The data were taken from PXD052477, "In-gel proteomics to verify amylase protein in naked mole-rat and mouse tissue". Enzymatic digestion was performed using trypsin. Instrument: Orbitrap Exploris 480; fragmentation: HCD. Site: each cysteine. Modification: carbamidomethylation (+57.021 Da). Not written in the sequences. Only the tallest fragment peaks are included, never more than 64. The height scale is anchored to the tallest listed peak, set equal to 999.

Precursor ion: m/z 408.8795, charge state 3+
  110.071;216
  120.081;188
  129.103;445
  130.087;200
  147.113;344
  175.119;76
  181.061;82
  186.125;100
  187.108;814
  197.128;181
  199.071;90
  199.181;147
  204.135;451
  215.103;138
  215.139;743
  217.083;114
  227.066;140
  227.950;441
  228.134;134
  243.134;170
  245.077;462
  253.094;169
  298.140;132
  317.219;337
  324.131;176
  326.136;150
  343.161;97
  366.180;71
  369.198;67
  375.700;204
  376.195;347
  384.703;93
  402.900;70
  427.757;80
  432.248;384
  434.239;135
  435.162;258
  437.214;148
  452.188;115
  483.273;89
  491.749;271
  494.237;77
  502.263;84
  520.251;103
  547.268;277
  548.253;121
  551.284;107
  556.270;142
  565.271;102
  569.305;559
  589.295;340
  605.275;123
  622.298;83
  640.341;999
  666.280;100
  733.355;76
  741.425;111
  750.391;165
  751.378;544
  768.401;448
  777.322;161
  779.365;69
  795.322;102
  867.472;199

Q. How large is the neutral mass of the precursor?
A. By the relation M = (m/z − 1.00728) × 3, M is 1223.617 Da.

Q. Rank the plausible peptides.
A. LEDVQAHDLGK, confident

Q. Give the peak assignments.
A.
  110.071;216 [imm. H]
  120.081;188 [?]
  129.103;445 [y1-18]
  130.087;200 [y1-17]
  147.113;344 [y1]
  175.119;76 [?]
  181.061;82 [?]
  186.125;100 [y2-18]
  187.108;814 [y2-17]
  197.128;181 [?]
  199.071;90 [?]
  199.181;147 [?]
  204.135;451 [y2]
  215.103;138 [int(DV)]
  215.139;743 [a2]
  217.083;114 [int(ED-28)]
  227.066;140 [int(ED-18)]
  227.950;441 [?]
  228.134;134 [int(VQ)]
  243.134;170 [b2]
  245.077;462 [int(ED)]
  253.094;169 [int(HD)]
  298.140;132 [?]
  317.219;337 [y3]
  324.131;176 [int(AHD)]
  326.136;150 [?]
  343.161;97 [int(DVQ)]
  366.180;71 [int(HDL)]
  369.198;67 [?]
  375.700;204 [y7-18^2]
  376.195;347 [y7-17^2]
  384.703;93 [y7^2]
  402.900;70 [?]
  427.757;80 [?]
  432.248;384 [y4]
  434.239;135 [y8^2]
  435.162;258 [?]
  437.214;148 [int(AHDL)]
  452.188;115 [int(QAHD)]
  483.273;89 [?]
  491.749;271 [y9^2]
  494.237;77 [?]
  502.263;84 [?]
  520.251;103 [?]
  547.268;277 [y10-18^2]
  548.253;121 [?]
  551.284;107 [?]
  556.270;142 [y10^2]
  565.271;102 [?]
  569.305;559 [y5]
  589.295;340 [?]
  605.275;123 [?]
  622.298;83 [?]
  640.341;999 [y6]
  666.280;100 [?]
  733.355;76 [?]
  741.425;111 [?]
  750.391;165 [y7-18]
  751.378;544 [y7-17]
  768.401;448 [y7]
  777.322;161 [?]
  779.365;69 [?]
  795.322;102 [?]
  867.472;199 [y8]

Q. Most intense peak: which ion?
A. Identity of m/z 640.341: y6 - the last 6 residues (AHDLGK), charge 1+.

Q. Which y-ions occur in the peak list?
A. y1, y2, y3, y4, y5, y6, y7, y8, y9 and y10.